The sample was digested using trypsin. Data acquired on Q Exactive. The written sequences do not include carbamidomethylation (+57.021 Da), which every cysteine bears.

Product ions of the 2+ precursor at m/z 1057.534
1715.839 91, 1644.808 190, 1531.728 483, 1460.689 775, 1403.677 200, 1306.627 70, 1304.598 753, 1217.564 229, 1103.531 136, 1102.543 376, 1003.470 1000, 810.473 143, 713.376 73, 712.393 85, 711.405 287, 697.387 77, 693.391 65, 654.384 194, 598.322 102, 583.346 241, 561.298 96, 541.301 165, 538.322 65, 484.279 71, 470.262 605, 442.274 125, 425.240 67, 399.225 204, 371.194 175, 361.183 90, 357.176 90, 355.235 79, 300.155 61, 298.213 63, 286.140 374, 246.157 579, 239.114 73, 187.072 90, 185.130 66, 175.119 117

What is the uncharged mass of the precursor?
In daltons, 2113.053, from (m/z − 1.00728) × 2.

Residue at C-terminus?
Arginine [R].

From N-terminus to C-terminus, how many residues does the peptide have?
Number of residues: 21.

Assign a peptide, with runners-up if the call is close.
* DAVLALAGVSDVPSEESLDAR [high, 99%]

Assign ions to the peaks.
y1 175.119 | internal-LA 185.130 | b2 187.072 | y2 246.157 | b3 286.140 | internal-LAL 298.213 | internal-LDA 300.155 | internal-AVLA 355.235 | y3 361.183 | b4 399.225 | b5 470.262 | y5 561.298 | b6 583.346 | b7 654.384 | b8-18 693.391 | b8 711.405 | b9 810.473 | y9 1003.470 | y10 1102.543 | y11 1217.564 | y12 1304.598 | y13 1403.677 | y14 1460.689 | y15 1531.728 | y16 1644.808 | y17 1715.839